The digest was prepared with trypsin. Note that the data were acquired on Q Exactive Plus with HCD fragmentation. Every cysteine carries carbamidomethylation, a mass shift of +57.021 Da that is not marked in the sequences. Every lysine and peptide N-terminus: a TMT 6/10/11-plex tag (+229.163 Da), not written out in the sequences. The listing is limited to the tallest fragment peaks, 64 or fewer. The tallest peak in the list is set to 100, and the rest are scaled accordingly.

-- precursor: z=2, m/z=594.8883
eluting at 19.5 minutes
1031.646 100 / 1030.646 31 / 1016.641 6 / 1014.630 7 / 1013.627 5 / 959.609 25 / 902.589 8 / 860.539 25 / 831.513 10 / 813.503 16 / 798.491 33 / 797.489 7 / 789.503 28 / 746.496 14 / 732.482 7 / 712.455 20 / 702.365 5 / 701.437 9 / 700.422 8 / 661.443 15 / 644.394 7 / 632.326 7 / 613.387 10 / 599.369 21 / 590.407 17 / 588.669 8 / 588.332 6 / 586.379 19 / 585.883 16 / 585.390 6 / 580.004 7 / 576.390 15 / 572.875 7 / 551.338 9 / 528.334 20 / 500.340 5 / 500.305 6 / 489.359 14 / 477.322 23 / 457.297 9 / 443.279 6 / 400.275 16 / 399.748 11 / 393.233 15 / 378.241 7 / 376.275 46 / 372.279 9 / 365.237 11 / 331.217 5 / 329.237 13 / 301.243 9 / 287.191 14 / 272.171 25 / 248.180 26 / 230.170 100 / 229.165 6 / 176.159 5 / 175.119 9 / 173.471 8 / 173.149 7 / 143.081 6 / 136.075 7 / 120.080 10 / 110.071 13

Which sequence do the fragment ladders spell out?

Precursor record: m/z 594.8883 | charge 2+ | neutral mass 1187.762 Da.

Reading from the C-terminal end, the y series starts at water plus a proton (19.018):
y1 376.275: +357.257 = K(+229.16)
y2 477.322: +101.047 = T
y3 590.407: +113.085 = L/I
y4 661.443: +71.036 = A
y5 732.482: +71.039 = A
y6 789.503: +57.021 = G
y7 902.589: +113.086 = L/I
Between the last y ion and the whole peptide (MH+): 286.18 = G with the terminal +229.16

b series, N-terminal residue first, counted from a proton (1.007):
b1 287.191: +286.184 = G with the terminal +229.16
b2 400.275: +113.084 = L/I
b3 457.297: +57.022 = G
b4 528.334: +71.037 = A
b5 599.369: +71.035 = A
b6 712.455: +113.086 = L/I
b7 813.503: +101.048 = T
How far from the last b ion to MH+ minus water? 357.26 = K(+229.16)

The peptide matched here is GLGAALTK; its mass is calculated as 1187.764 Da. Telling L from I takes more than these masses.

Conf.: very high, 99%
Fragment assignments: 230.170 whole tag | 287.191 b1 | 372.279 a2 | 376.275 y1 | 400.275 b2 | 443.279 y7-NH3^2 | 457.297 b3 | 477.322 y2 | 500.340 a4 | 528.334 b4 | 585.883 p-H2O^2 | 586.379 p-NH3^2 | 590.407 y3 | 599.369 b5 | 661.443 y4 | 712.455 b6 | 732.482 y5 | 789.503 y6 | 813.503 b7 | 902.589 y7